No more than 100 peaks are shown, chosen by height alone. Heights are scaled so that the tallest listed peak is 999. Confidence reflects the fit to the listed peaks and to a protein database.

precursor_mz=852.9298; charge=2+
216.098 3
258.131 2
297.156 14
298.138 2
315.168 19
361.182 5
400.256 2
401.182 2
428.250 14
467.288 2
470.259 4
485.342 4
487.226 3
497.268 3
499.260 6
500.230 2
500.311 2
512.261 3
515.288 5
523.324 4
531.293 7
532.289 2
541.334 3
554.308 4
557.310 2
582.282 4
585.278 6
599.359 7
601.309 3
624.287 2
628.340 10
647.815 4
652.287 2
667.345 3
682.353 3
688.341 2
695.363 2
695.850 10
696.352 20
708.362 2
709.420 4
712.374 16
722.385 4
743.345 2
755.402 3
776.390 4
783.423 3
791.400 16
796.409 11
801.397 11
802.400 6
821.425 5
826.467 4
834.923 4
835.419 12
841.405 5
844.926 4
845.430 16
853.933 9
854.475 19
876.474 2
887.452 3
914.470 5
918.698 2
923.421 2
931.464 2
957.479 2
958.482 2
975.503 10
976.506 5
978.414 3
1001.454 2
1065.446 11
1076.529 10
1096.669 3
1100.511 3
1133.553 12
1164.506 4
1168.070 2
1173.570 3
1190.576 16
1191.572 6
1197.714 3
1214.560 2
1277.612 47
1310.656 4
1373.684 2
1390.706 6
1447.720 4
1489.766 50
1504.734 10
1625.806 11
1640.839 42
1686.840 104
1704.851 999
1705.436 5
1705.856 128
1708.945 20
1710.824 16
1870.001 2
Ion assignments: p (1704.851) | p M+1 (1705.856) | y10 (1277.612) | b3 (315.168) | b4 (428.250) | b3-H2O (297.156) | y8 (1065.446) | y12 (1504.734) | y11++ (695.850) | y11 (1390.706) | b7-H2O (709.420) | b5-H2O (523.324) | y9 (1164.506) | b5 (541.334) | y9-CH4SO (1100.511) | y7 (978.414) | y8-CH4SO (1001.454) | a4 (400.256) | y11-NH3 (1373.684) | b3-NH3 (298.138) | y3-NH3 (401.182)
Assignment: SLNLLVSHFM[Oxidation]ENER
Match confidence: fairly confident, 90%
Chemical formula: C73H117N21O24S | Theoretical neutral mass: 1703.8301 Da | Precursor mass error: +8.8 ppm | Share of listed intensity explained: 67% | Protein: Ephexin-1 (Ngef, Q8CHT1) | Order not fixed by the main ion series: S1-L2, H8-R14

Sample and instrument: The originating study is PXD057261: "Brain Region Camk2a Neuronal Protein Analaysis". Species of origin: Mus musculus. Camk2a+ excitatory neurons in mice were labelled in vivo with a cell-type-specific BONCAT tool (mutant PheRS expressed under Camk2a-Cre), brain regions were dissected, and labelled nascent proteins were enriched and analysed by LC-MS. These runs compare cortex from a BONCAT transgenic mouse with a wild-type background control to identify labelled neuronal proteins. Experimental condition: extract: BONCAT-labelled protein enrichment (DBCO beads). The peptides result from digestion with trypsin. Data were collected on timsTOF Pro.